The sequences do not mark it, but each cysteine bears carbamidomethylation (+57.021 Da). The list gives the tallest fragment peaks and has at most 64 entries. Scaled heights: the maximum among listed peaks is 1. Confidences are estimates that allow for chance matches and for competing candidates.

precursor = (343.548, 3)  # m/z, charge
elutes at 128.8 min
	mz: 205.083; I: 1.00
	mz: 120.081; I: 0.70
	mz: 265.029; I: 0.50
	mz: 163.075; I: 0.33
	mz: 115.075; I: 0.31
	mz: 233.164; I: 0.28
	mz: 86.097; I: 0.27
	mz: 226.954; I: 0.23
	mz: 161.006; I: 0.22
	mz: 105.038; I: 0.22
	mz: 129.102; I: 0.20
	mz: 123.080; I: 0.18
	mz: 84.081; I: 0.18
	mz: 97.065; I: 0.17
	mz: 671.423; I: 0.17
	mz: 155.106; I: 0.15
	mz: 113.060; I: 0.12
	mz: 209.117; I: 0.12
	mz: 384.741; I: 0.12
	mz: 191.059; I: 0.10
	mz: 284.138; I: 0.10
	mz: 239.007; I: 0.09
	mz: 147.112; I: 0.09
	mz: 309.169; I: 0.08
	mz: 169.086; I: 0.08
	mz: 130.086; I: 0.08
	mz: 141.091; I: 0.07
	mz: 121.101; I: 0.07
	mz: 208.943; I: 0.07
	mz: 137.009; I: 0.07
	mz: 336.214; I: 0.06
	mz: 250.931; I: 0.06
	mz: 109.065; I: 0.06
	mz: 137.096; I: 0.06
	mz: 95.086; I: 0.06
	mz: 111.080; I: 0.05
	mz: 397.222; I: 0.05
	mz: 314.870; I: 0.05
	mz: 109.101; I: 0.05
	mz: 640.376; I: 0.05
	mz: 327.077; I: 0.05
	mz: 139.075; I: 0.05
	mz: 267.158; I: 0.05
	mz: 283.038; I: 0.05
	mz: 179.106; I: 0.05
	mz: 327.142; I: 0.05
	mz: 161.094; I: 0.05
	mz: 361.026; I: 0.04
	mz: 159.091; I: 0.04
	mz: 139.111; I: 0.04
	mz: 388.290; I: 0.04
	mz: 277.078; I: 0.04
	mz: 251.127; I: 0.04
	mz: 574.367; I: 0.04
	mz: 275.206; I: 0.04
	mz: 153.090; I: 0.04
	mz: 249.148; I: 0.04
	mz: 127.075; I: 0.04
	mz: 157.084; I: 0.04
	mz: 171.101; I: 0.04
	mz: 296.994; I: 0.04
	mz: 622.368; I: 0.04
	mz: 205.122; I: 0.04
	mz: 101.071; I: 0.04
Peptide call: FLPPWLKK (moderate); or FIPPWLKK (very weak)
The sequence fits with Ile and with Leu.
Neutral mass: 1027.622 Da
Peak labels for the first candidate:
84.081,imm K-NH3
86.097,imm L/I
120.081,imm F
129.102,y1-H2O+
130.086,y1-NH3+
147.112,y1+
159.091,imm W
233.164,a2+
275.206,y2+
336.214,y5++
384.741,y6++
388.290,y3+
397.222,int PWL
574.367,y4+
622.368,int PPWLK
671.423,y5+

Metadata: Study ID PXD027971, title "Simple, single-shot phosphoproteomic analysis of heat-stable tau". Species in the dataset: Macaca mulatta and Rattus norvegicus. Sample conditions: material: dorsolateral prefrontal cortex; time: 15.5 years of age; age group: young; extract: heat-stable fraction, total lysate (unenriched). Peptides were produced with trypsin as the protease. What were the spectra measured on? Q Exactive.